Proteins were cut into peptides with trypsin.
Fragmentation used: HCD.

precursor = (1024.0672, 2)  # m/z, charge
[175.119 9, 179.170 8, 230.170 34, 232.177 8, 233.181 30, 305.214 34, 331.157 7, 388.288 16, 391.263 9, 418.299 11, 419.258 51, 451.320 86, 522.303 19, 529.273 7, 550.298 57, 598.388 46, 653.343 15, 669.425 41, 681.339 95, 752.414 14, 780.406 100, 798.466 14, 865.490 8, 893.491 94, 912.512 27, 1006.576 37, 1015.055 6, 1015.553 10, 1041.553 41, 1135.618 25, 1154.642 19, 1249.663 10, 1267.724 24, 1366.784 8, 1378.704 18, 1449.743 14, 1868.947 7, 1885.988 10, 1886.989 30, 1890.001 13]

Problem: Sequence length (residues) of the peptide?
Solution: Number of residues: 12.

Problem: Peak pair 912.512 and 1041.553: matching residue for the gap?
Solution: Spacing 129.041 -> glutamate (E), residue mass 129.043.

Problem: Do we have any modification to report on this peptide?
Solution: Yes, the peptide bears a TMTpro tag on the N-terminus and a TMTpro tag on K12.

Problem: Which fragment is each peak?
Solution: 451.320 y1, 598.388 y2, 669.425 y3, 798.466 y4, 912.512 y5, 1041.553 y6, 1154.642 y7, 1267.724 y8, 1366.784 y9, 419.258 b1, 550.298 b2, 681.339 b3, 780.406 b4, 893.491 b5, 1006.576 b6, 1135.618 b7, 1249.663 b8, 1378.704 b9, 1449.743 b10, 391.263 a1, 522.303 a2, 653.343 a3, 752.414 a4, 865.490 a5, 1015.055 precursor-H2O++, 1015.553 precursor-NH3++, 305.214 cleaved tag

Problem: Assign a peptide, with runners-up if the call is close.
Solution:
- [TMTpro]-NMMVLIENEAFK[TMTpro] [0.99]